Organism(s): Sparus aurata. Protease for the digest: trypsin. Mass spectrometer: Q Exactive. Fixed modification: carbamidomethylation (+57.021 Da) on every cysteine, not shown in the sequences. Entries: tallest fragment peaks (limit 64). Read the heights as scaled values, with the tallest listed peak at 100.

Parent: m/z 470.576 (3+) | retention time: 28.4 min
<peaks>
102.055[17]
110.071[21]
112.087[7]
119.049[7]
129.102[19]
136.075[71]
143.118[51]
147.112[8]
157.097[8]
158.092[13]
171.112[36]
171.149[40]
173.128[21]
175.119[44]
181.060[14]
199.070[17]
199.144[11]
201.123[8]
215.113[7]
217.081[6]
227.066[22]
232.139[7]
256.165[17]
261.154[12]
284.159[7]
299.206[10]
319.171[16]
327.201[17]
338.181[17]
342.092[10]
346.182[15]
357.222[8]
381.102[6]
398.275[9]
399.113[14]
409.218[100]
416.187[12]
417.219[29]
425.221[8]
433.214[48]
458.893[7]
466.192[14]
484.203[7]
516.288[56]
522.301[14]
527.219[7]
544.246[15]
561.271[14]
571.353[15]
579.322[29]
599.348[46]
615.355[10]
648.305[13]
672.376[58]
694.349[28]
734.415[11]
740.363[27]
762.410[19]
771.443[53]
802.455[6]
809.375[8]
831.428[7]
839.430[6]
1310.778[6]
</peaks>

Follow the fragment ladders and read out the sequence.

With a charge of 3+, the precursor at m/z 470.576 amounts to 1408.706 Da as a neutral molecule.

From the C-terminus, the y series, with water plus one proton (19.018) as its origin:
y1 175.119: +156.101 = R
y2 232.139: +57.020 = G
y3 319.171: +87.032 = S
y4 433.214: +114.043 = N
y5 561.271: +128.057 = Q
y6 648.305: +87.034 = S
The last y ion falls 761.41 short of MH+, which corresponds to a gap that this step does not resolve

b series from the N-terminal end, starting value H+ (1.007):
b2 201.123: +200.116 = a mass that would fit L/I + S, or T + V
b3 357.222: +156.099 = R
b5 599.348: +242.126 = a mass that would fit E + L/I, or K + N
b6 762.410: +163.062 = Y

These steps get as far as [200.116 Da]R[242.126 Da]YSQNSGR, leaving the gaps open.

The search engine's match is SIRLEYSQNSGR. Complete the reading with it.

- SI: calculated 200.116, observed 200.116
- LE: calculated 242.127, observed 242.126
Whole peptide: calculated 1408.706 Da, measured 1408.706.

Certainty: very strong
Annotation:
y1 175.119
y2 232.139
y3 319.171
y4 433.214
y5 561.271
y6 648.305
b2 201.123
b3 357.222
b5 599.348
b6 762.410
b7(2+) 425.221
y1-NH3 158.092
y2-NH3 215.113
y4-NH3 416.187
y5-NH3 544.246
b7-H2O 831.428
a2 173.128
a5 571.353
a6 734.415
imm. E 102.055
imm. R-NH3 112.087
imm. Y 136.075
Likely also present: EDDGIAYR, charge 2, m/z 469.71; its peaks: y2 338.181, y3 409.218, y4 522.301, y5 579.322, y6 694.349, y7 809.375